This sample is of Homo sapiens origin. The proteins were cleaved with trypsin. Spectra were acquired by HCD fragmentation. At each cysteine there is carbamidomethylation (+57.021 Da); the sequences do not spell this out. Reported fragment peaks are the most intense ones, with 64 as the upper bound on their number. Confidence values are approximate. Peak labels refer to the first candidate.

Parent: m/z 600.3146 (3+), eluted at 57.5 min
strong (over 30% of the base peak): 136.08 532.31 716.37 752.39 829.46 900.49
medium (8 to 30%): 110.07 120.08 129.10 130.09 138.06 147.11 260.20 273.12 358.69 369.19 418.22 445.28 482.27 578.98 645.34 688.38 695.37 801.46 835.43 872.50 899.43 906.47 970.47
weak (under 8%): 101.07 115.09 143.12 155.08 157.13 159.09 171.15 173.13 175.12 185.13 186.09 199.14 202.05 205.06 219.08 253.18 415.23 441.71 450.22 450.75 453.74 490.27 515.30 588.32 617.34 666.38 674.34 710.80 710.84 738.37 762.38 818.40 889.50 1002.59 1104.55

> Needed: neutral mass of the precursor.
Neutral mass = 3 × (m/z − 1.00728) = 1797.922 Da.

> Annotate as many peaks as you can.
y1 at 147.11, y2 at 260.20, y4 at 445.28, y5 at 532.31, y6 at 695.37, y7 at 752.39, y8 at 899.43, y8²⁺ at 450.22, y9 at 970.47, b3 at 369.19, b4 at 482.27, b5 at 645.34, b6 at 716.37, b6²⁺ at 358.69, b7 at 829.46, b7²⁺ at 415.23, b8 at 900.49, b8²⁺ at 450.75, b10 at 1104.55, y1-H2O at 129.10, y1-NH3 at 130.09, y8-CH4SO at 835.43, y8-CH4SO²⁺ at 418.22, y8-NH3²⁺ at 441.71, y9-CH4SO at 906.47, b15-NH3²⁺ at 818.40, a5 at 617.34, a6 at 688.38, a7 at 801.46, a8 at 872.50, precursor-CH4SO³⁺ at 578.98, internal AL-CO at 157.13, internal AL at 185.13, internal GQ at 186.09, internal M[+15.9949]G at 205.06, internal AM[+15.9949] at 219.08, internal SGQ at 273.12, Q immonium at 101.07, Y immonium at 136.08

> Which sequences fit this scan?
RPDLYALAM[+15.9949]GYSGQLK
ID confidence: 99%

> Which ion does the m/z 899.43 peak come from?
At m/z 899.43: y8, corresponding to the last 8 residues (MGYSGQLK), charge 1+.

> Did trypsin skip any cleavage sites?
It has none.

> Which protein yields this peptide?
THO complex subunit 2 (THOC2, Q8NI27), residues 1159 to 1174.

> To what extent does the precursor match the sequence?
Theoretical m/z 600.3101; mass error +7.6 ppm.